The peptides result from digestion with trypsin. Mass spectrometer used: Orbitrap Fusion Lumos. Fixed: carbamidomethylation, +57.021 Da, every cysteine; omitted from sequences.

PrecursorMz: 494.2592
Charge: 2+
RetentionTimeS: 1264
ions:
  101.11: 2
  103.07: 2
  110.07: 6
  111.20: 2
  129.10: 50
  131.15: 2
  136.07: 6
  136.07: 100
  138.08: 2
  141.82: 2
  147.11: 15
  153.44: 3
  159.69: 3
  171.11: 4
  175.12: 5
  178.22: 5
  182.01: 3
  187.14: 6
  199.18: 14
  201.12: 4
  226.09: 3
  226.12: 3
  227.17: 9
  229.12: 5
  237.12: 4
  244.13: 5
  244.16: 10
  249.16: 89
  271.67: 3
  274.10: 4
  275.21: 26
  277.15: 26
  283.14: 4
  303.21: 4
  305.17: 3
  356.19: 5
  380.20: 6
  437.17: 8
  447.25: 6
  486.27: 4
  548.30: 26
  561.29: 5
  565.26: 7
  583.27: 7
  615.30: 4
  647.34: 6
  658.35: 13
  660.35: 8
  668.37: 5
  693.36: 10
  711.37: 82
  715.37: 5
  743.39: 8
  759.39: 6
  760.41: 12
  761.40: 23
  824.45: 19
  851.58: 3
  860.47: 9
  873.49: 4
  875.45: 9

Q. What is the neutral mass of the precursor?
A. In daltons, 986.504, from (m/z − 1.00728) × 2.

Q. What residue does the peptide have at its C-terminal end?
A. Lysine (K).

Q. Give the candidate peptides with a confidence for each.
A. {"YLYTGDKK": 0.99}

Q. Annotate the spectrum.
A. {"147.11": "y1", "275.21": "y2", "447.25": "y4", "548.30": "y5", "711.37": "y6", "356.19": "y6^2+", "824.45": "y7", "277.15": "b2", "129.10": "y1-H2O", "693.36": "y6-H2O", "249.16": "a2", "244.13": "int DK", "274.10": "int TGD", "437.17": "int YTGD", "101.11": "imm. K", "136.07": "imm. Y"}

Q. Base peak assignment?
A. m/z: 136.07 | Ion: imm. Y | Description: the immonium ion of tyrosine

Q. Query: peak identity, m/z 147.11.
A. That's y1 at m/z 147.11, in other words the last residue (K), charge 1+.

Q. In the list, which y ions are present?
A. y1, y2, y4, y5, y6 and y7.

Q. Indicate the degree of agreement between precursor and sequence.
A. The m/z should be 494.2609 in theory, so the error is -3.5 ppm.